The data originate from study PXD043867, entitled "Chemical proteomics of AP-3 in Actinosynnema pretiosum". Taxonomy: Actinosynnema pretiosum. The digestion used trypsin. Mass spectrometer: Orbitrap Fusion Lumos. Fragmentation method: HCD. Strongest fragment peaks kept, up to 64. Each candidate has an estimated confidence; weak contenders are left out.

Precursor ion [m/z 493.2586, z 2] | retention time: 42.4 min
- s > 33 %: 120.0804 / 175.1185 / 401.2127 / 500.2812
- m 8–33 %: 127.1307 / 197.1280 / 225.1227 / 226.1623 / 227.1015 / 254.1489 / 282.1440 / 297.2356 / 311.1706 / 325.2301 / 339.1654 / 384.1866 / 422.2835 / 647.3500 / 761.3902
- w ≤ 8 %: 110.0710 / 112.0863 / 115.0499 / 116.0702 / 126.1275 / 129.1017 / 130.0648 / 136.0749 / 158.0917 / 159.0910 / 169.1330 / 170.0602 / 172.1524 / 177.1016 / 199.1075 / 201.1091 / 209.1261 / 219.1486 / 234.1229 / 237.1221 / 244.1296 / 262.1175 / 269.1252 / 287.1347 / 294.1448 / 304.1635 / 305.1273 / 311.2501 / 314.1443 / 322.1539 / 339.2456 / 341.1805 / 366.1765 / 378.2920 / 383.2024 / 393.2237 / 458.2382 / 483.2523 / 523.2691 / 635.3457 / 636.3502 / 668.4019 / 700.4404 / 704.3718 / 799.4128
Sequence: [Gln->pyro-Glu]-QLGGFVPER, near certain, 99%
Intensity explained: 68%
Bonds covered: 7 of 8
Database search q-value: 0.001
Protein's organism: Actinosynnema pretiosum
Measured neutral mass: 984.503 Da
Residues whose order the peaks leave open: Q1-L2
Annotated peaks: y3 (401.2127), Imm-F (120.0804), y1 (175.1185), y4 (500.2812), b4 (339.1654), b3 (282.1440), y3-NH3 (384.1866), b2 (225.1227), a4 (311.1706), a2 (197.1280), a3 (254.1489), y7 (761.3902), y5 (647.3500), PE internal (227.1015), GGF internal (262.1175), y3-H2O (383.2024), y6 (704.3718), PE-CO internal (199.1075), y2 (304.1635), y1-NH3 (158.0917), y2-NH3 (287.1347), y4-NH3 (483.2523), GG internal (115.0499), Imm-R-NH3 (112.0863)